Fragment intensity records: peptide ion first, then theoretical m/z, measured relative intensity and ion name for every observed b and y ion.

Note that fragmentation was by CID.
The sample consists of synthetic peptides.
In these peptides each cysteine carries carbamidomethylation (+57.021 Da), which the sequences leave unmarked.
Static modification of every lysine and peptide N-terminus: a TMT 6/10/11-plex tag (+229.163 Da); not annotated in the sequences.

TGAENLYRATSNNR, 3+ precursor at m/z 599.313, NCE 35
• <175.119, 5> [y1]
• <289.162, 2> [y2]
• <331.218, 6> [b1]
• <388.239, 5> [b2]
• <403.205, 4> [y3]
• <459.276, 23> [b3]
• <490.237, 15> [y4]
• <491.247, 9> [y8++]
• <547.789, 7> [y9++]
• <567.809, 27> [b8++]
• <588.319, 97> [b4]
• <591.284, 15> [y5]
• <603.327, 6> [b9++]
• <604.810, 100> [y10++]
• <653.851, 13> [b10++]
• <662.322, 50> [y6]
• <669.331, 5> [y11++]
• <697.367, 8> [b11++]
• <702.362, 47> [b5]
• <704.850, 6> [y12++]
• <733.361, 41> [y13++]
• <754.389, 23> [b12++]
• <811.410, 62> [b13++]
• <815.446, 31> [b6]
• <818.423, 1> [y7]
• <978.509, 6> [b7]
• <1465.714, 1> [y13]

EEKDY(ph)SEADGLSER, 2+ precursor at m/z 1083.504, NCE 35
• <359.213, 1> [b1]
• <374.185, 2> [y7++]
• <391.194, 2> [y3]
• <488.255, 4> [b2]
• <504.278, 2> [y4]
• <561.299, 100> [y5]
• <676.326, 12> [y6]
• <747.363, 12> [y7]
• <803.358, 6> [b9++]
• <831.869, 1> [b10++]
• <839.880, 5> [y12++]
• <845.513, 6> [b3]
• <876.406, 3> [y8]
• <888.411, 2> [b11++]
• <904.401, 2> [y13++]
• <960.540, 48> [b4]
• <963.438, 4> [y9]
• <996.448, 12> [b13++]
• <1203.570, 3> [b5]
• <1206.467, 26> [y10]
• <1321.494, 4> [y11]
• <1419.645, 12> [b7]
• <1490.682, 12> [b8]
• <1605.709, 82> [b9]
• <1678.752, 2> [y12]
• <1775.814, 2> [b11]
• <1807.795, 1> [y13]
• <1991.889, 5> [b13]

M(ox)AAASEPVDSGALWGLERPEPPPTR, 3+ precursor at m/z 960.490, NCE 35
• <475.264, 1> [y8++]
• <567.325, 9> [y5]
• <806.392, 1> [b6]
• <881.965, 6> [y16++]
• <939.479, 100> [y17++]
• <1037.539, 5> [y19++]
• <1117.540, 2> [b9]
• <1145.577, 2> [y21++]
• <1157.073, 12> [b20++]
• <1181.095, 2> [y22++]
• <1216.614, 2> [y23++]
• <1252.132, 2> [y24++]

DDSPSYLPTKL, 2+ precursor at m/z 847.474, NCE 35
• <345.197, 14> [b1]
• <460.224, 72> [b2]
• <489.360, 8> [y2]
• <547.256, 22> [b3]
• <574.350, 3> [y8++]
• <590.407, 4> [y3]
• <644.309, 2> [b4]
• <687.460, 100> [y4]
• <731.341, 8> [b5]
• <781.927, 23> [b10++]
• <800.544, 23> [y5]
• <894.404, 34> [b6]
• <963.608, 8> [y6]
• <1007.488, 58> [b7]
• <1050.640, 6> [y7]
• <1104.541, 3> [b8]
• <1147.692, 33> [y8]
• <1205.589, 3> [b9]
• <1234.724, 48> [y9]
• <1349.751, 7> [y10]

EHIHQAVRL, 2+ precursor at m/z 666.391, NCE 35
• <229.658, 3> [y4++]
• <288.203, 2> [y2]
• <359.213, 10> [b1]
• <373.711, 1> [b4++]
• <437.740, 7> [b5++]
• <458.309, 4> [y4]
• <473.259, 13> [b6++]
• <487.288, 2> [y8++]
• <496.272, 10> [b2]
• <522.793, 5> [b7++]
• <586.367, 9> [y5]
• <600.844, 23> [b8++]
• <609.356, 100> [b3]
• <723.426, 21> [y6]
• <746.415, 7> [b4]
• <836.510, 10> [y7]
• <874.473, 5> [b5]
• <945.510, 3> [b6]
• <973.569, 20> [y8]
• <1044.579, 4> [b7]